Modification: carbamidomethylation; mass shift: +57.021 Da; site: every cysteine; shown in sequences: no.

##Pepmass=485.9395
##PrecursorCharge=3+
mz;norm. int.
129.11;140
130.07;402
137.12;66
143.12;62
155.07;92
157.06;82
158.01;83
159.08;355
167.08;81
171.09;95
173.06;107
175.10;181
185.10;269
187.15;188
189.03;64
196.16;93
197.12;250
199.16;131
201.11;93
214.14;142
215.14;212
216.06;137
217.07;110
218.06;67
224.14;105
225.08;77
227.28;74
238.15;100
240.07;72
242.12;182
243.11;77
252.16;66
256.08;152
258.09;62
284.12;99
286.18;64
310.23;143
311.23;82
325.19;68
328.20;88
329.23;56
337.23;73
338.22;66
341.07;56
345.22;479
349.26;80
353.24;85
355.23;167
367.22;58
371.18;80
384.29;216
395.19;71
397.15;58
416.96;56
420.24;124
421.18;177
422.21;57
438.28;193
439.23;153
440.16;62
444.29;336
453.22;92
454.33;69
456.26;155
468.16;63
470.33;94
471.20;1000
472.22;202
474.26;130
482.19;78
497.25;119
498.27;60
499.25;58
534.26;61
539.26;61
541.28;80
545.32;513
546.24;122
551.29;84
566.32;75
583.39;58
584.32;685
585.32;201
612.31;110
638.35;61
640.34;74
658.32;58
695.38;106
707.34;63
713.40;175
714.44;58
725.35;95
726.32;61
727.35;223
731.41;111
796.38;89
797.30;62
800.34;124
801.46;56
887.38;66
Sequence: QLLTLSSELSQAR(+10) (firm)
Mods: a heavy SILAC label on R13
Elemental formula: C55[13C]6H108N14[15N]4O22
Calculated monoisotopic mass: 1454.7968 Da
Source protein: Ezrin (EZR, P15311)
Location: 530-542
Species: Homo sapiens
Neutral mass: 1454.797 Da
Identified fragments:
  471.20 y4
  584.32 y5
  444.29 y8++
  185.10 y1
  384.29 y3
  472.22 y4 iso1
  585.32 y5 iso1
  438.28 b4-H2O
  242.12 b2
  713.40 y6
  355.23 b3
  456.26 b4
  256.08 y2
  214.14 a2
  800.34 y7
  224.14 b2-H2O
  238.15 y2-H2O
  725.35 b7-H2O
  453.22 y4-H2O
  551.29 y10++ or b5-H2O
  167.08 y1-H2O
  566.32 y5-H2O
  337.23 b3-H2O
  887.38 y8
  638.35 b6-H2O
  714.44 y6 iso1
  367.22 y3-NH3
  801.46 y7 iso1

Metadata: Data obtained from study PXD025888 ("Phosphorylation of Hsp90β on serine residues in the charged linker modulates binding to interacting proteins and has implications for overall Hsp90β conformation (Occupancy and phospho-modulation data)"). Derived from Homo sapiens. Human Hsp90β phosphorylation at two linker serines was measured in cultured cell lines by targeted mass spectrometry, and compared across stresses, drugs and cellular compartments. Wild type and a non-phosphorylatable double alanine mutant were also compared for interacting proteins. Spectra were acquired on Orbitrap Fusion. MS2 resolution: low (0.5 m/z tolerance).